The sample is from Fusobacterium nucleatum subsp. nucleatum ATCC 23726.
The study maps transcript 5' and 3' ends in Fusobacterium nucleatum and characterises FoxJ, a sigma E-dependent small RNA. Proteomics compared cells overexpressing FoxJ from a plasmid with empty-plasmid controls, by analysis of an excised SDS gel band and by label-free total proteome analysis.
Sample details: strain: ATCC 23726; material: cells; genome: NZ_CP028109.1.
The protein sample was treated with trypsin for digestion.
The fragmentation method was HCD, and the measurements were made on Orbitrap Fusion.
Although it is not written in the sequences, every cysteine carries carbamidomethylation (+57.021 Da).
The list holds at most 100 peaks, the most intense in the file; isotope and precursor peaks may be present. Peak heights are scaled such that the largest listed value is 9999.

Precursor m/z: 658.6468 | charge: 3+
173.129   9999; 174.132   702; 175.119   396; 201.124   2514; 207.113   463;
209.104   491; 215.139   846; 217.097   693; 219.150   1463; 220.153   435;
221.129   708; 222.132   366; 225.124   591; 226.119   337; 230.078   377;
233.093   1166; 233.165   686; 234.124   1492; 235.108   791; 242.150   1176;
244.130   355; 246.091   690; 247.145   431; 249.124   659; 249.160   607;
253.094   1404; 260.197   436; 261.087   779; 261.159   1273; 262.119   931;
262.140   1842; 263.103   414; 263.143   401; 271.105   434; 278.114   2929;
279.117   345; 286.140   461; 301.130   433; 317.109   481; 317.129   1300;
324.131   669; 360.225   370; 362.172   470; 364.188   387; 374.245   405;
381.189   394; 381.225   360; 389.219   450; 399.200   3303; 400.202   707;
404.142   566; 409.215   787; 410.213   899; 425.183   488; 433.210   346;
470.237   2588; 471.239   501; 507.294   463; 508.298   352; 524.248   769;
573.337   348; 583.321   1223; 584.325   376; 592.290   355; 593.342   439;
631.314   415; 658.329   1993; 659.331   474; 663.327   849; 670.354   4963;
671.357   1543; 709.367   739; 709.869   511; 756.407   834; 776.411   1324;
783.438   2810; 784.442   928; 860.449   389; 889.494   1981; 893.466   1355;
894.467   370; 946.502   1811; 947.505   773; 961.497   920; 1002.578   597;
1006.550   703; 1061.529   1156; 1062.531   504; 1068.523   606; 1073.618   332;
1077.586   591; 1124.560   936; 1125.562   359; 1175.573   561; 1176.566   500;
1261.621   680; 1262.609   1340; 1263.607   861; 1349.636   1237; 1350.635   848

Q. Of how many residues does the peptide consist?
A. 17 residues in total.

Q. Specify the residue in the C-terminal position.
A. Lysine, K.

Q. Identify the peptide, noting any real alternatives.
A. SLYNFSSNDYLSLAHDK (near certain)

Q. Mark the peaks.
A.
| m/z | ion |
|---|---|
| 262.14 | y2 +DK |
| 399.20 | y3 +H |
| 470.24 | y4 +A |
| 583.32 | y5 +L |
| 670.35 | y6 +S |
| 783.44 | y7 +L |
| 946.50 | y8 +Y |
| 1061.53 | y9 +D |
| 1175.57 | y10 +N |
| 1262.61 | y11 +S |
| 1349.64 | y12 +S |
| 201.12 | b2 +SL |
| 364.19 | b3 +Y |
| 244.13 | y2-H2O |
| 381.19 | y3-H2O |
| 173.13 | a2 |
| 207.11 | internal FS-CO |
| 209.10 | internal AH |
| 217.10 | internal FS-H2O |
| 230.08 | internal ND |
| 234.12 | internal NF-CO |
| 235.11 | internal FS |
| 253.09 | internal HD |
| 262.12 | internal NF |
| 278.11 | internal YN |
| 317.11 | internal SND |
| 324.13 | internal AHD |
| 404.14 | internal SSND |
| 425.18 | internal YNF |
| 174.13 | a2 13C |
| 263.14 | y2 13C |
| 279.12 | internal YN 13C |
| 400.20 | y3 13C |
| 471.24 | y4 13C |
| 584.33 | y5 13C |
| 671.36 | y6 13C |
| 784.44 | y7 13C |
| 947.51 | y8 13C |
| 1062.53 | y9 13C |
| 1176.57 | y10 13C |
| 1263.61 | y11 13C |
| 1350.64 | y12 13C |
Probable co-eluting peptide: VFDATCIFVNK (2+), giving b2 247.15, y3 360.23, b3 362.17, b4 433.21, y4 507.29